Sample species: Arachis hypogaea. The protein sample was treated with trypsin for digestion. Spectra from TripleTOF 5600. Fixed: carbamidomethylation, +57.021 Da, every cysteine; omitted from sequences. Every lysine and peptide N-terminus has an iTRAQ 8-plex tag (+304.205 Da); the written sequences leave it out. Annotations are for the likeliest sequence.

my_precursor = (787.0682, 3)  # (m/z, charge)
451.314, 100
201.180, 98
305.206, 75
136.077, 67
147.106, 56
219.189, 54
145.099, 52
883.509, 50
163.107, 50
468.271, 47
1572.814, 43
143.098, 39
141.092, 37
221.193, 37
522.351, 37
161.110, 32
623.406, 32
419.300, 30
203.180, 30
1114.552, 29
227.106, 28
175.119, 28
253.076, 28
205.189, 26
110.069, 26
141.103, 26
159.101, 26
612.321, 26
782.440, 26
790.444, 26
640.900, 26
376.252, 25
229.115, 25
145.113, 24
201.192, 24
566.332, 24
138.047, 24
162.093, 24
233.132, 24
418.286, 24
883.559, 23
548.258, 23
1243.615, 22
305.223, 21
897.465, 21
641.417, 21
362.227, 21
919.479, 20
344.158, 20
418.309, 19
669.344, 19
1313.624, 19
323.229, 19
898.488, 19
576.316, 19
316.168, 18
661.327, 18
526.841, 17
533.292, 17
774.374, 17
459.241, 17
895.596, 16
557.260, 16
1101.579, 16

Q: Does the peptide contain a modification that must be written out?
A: Negative.

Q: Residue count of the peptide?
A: The peptide is 16 residues long.

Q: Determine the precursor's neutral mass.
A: In daltons, 2358.183, from (m/z − 1.00728) × 3.

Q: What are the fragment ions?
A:
136.077  immonium Y
451.314  y1
468.271  b1
522.351  y2
612.321  b3
623.406  y3
669.344  b4
782.440  b5
883.509  y5
897.465  b6
1313.624  b10

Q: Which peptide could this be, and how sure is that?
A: YSGGLDSEEAYPYTAK 99%

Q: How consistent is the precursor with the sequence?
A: The computed m/z is 787.0686; the error is therefore -0.6 ppm.

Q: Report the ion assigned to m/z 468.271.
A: For m/z 468.271, the assignment is b1: the first residue (Y), charge 1+.

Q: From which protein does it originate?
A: Thiol protease aleurain-like (Ahy_A03g013804, A0A445DW87), residues 224 to 239 (not unique: other genes encoding it, 1).